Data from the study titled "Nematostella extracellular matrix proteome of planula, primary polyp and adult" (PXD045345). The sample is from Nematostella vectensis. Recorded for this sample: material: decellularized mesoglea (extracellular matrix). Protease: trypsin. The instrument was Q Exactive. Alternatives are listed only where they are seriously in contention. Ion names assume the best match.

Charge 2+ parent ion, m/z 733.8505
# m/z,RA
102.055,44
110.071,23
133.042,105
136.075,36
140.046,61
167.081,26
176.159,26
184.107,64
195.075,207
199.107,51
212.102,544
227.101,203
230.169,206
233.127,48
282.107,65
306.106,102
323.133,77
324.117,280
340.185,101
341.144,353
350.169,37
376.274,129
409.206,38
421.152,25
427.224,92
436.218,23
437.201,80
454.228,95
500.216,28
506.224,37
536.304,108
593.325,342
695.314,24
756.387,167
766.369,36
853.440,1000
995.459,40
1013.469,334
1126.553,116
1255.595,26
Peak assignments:
y1 376.274
y2 536.304
y3 593.325
y4 756.387
y5 853.440
y5 2+ 427.224
y6 1013.469
y7 1126.553
y8 1255.595
b2 212.102
b3 341.144
b4 454.228
b2-NH3 195.075
b3-H2O 323.133
b3-NH3 324.117
b4-H2O 436.218
b4-NH3 437.201
a2 184.107
int PE-CO 199.107
int PE 227.101
int PEL 340.185
int C(+57.02)PY 421.152
int PELC(+57.02) 500.216
imm(E) 102.055
imm(C(cam)) 133.042
imm(Y) 136.075
intact tag 230.169
Best match: NPELC(+57.02)PYGC(+57.02)K(+229.16) [firm, 99%]
Modifications: carbamidomethylation on C5, carbamidomethylation on C9 and a TMT 6/10/11-plex tag on K10 | Formula: C60[13C]4H100N15[15N]O19S2 | Calculated monoisotopic mass: 1465.6897 Da | Precursor mass error: -2.2 ppm | Bonds covered: 8 of 9 | From protein: Uncharacterized protein (NEMVEDRAFT_v1g212, A7SBZ1) | Location: 496-505 | Protein's organism: Nematostella vectensis